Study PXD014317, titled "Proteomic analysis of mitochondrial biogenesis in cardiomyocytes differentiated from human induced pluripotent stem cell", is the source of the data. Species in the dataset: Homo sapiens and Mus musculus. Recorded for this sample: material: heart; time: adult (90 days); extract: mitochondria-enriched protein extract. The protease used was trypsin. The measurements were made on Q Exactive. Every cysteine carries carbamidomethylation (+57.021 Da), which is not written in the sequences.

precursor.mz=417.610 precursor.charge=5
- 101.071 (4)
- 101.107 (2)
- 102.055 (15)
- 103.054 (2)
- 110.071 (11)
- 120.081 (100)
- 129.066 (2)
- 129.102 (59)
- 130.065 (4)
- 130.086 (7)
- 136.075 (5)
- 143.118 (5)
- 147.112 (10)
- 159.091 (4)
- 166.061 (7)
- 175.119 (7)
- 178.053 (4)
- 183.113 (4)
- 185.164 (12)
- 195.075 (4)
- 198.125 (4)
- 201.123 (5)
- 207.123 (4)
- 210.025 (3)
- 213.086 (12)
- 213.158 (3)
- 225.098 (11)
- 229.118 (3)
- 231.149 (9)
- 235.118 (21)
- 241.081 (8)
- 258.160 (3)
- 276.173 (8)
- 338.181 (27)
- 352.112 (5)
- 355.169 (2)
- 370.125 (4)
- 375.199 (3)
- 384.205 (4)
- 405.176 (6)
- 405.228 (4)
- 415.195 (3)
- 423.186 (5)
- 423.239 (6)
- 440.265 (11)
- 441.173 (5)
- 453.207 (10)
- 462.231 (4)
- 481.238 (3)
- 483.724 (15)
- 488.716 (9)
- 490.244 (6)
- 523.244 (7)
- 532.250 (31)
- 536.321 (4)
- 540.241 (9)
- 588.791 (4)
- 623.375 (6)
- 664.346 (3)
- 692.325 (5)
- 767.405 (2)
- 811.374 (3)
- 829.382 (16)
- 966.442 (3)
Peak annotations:
m/z 147.112: y1+ +K
m/z 462.231: y3+ +WE
m/z 692.325: y5+ +TE
m/z 829.382: y6+ +H
m/z 415.195: y6++
m/z 966.442: y7+ +H
m/z 483.724: y7++
m/z 532.250: y8++ +P
m/z 355.169: y8+++
m/z 588.791: y9++ +I
m/z 276.173: b2+ +KF
m/z 423.239: b3+ +F
m/z 129.102: y1-H2O+
m/z 130.086: y1-NH3+
m/z 811.374: y6-H2O+
m/z 523.244: y8-H2O++
m/z 258.160: b2-H2O+
m/z 405.228: b3-H2O+
m/z 101.107: a1+
m/z 185.164: int VI-CO
m/z 201.123: int EV-CO
m/z 207.123: int PH-CO
m/z 213.158: int VI
m/z 229.118: int EV
m/z 235.118: int PH
m/z 405.176: int FQE
m/z 101.071: Imm-Q
m/z 102.055: Imm-E
m/z 110.071: Imm-H
m/z 120.081: Imm-F
m/z 159.091: Imm-W
Candidates:
1) KFFQEEVIPHHTEWEK 0.99
Modified residues: none | Chemical formula: C98H138N24O27 | Monoisotopic mass: 2083.0163 Da | Bond coverage: 9 of 15 | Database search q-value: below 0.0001 | Taxon: Mus musculus